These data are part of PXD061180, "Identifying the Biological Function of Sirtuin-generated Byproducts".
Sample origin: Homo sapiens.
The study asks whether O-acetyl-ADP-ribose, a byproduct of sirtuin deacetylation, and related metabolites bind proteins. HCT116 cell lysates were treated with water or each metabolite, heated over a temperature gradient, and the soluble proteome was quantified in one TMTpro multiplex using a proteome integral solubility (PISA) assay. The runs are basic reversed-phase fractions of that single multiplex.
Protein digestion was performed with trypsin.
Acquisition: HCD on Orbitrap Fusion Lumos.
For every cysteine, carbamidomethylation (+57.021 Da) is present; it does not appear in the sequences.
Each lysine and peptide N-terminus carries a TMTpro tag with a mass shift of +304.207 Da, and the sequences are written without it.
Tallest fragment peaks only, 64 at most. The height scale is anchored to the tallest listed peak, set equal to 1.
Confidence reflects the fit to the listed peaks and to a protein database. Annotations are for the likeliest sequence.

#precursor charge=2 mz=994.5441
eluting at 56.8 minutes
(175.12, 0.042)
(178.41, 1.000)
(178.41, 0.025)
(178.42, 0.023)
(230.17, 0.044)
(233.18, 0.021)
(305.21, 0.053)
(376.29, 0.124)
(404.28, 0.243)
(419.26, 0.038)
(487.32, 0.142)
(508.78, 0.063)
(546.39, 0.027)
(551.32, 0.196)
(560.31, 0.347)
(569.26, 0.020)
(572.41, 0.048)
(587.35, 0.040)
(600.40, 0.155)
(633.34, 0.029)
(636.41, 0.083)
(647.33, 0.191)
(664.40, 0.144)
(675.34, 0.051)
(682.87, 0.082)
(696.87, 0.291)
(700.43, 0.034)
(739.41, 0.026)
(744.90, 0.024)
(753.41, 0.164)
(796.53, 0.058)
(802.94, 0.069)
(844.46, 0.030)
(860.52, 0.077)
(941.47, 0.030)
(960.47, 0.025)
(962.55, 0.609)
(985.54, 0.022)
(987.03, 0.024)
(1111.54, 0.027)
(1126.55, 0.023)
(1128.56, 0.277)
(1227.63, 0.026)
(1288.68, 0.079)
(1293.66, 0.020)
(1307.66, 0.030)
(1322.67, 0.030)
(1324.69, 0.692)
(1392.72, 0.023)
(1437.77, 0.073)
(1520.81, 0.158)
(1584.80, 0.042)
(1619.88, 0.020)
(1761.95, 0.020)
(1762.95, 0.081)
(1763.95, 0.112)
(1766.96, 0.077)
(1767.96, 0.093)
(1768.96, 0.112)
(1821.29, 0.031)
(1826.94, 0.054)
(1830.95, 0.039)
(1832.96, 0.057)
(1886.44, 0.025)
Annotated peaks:
ion	m/z
y1 +R	175.12
y5	560.31
y6 +D	675.34
y9 +GVE	960.47
y11 +PA	1128.56
y12 +V	1227.63
y13 +P	1324.69
y14 +I	1437.77
y15 +M[Oxidation]	1584.80
b1 +V	404.28
b2 +M[Oxidation]	551.32
b3 +I	664.40
b5 +PV	860.52
y11-NH3	1111.54
y13-NH3	1307.66
y15-CH4SO	1520.81
b2-CH4SO	487.32
b3-CH4SO	600.40
b5-CH4SO	796.53
a1	376.29
a3	636.41
prec-CH4SO++	962.55
prec-H2O++	985.54
PAGVED internal	569.26
cleaved tag	305.21
Proposed sequence: VM[Oxidation]IPVPAGVEDGQTVR
Estimated probability: 99%
Also possible: n/a
Elemental formula: C80[13C]7H147N21[15N]2O27S | Precursor error: +0.2 ppm | Share of listed intensity explained: 54% | Backbone bonds with an ion: 9 of 15 | From protein: DnaJ homolog subfamily A member 3, mitochondrial (DNAJA3, Q96EY1) | Residues: 304-319 | Protein's organism: Homo sapiens | Measured neutral mass: 1987.074 Da